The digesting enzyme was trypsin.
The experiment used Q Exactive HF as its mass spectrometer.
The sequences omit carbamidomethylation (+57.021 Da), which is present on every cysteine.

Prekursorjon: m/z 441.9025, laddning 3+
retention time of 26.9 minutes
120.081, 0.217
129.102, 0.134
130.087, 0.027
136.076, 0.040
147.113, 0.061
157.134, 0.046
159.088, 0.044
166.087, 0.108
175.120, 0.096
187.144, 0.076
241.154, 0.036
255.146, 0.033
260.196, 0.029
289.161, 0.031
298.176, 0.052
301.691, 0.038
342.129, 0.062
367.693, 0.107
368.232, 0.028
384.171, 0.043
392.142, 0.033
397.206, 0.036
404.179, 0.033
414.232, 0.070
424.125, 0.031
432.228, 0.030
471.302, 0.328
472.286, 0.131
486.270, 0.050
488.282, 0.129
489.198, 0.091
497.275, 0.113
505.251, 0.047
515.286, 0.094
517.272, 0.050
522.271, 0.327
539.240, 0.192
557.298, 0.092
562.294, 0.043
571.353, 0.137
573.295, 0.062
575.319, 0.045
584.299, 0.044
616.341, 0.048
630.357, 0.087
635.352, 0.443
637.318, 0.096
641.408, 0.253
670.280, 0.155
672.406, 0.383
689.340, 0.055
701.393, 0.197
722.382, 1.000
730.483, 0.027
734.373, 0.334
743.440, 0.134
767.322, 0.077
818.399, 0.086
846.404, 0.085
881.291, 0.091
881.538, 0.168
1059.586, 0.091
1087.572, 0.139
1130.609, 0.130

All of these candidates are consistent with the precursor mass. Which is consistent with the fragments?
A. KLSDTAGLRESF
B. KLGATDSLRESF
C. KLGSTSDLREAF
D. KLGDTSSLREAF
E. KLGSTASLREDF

The answer is D. Totals of matched b and y ions: 2 for A, 1 for B, 5 for C, 8 for D and 1 for E.

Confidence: near certain, 99%
Assignments: 120.08: F immonium, 166.09: y1, 397.21: b4-NH3, 414.23: b4, 486.27: SLRE internal, 497.28: b5-H2O, 515.29: b5, 522.27: y4, 584.30: b6-H2O, 635.35: y5, 689.34: b7, 722.38: y6, 1059.59: a10, 1087.57: b10